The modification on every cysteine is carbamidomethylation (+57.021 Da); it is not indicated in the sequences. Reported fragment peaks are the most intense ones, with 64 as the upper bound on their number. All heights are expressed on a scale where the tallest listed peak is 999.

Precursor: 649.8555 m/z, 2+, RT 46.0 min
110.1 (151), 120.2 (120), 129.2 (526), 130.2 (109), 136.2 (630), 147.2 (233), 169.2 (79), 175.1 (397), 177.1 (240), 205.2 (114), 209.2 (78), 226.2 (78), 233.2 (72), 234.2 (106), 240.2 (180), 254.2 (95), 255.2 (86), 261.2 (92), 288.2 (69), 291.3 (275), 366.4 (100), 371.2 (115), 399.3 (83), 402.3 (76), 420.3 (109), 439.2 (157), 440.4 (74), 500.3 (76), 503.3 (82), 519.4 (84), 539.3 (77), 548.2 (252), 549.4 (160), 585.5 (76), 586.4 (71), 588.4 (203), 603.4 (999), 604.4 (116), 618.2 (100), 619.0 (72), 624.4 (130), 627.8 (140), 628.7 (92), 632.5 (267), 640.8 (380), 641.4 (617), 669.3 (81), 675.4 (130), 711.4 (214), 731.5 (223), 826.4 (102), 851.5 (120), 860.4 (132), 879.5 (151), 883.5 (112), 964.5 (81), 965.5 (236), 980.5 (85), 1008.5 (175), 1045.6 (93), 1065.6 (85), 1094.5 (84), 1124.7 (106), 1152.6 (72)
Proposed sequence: none found

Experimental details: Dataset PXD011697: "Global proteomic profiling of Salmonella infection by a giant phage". Derived from Salmonella phage SPN3US. Conditions of this sample: material: cells; medium: M9CA medium with glucose. For digestion, trypsin was used. Measurements were performed with Orbitrap Fusion Lumos as the instrument. The fragment scans are low resolution (about ±0.5 m/z).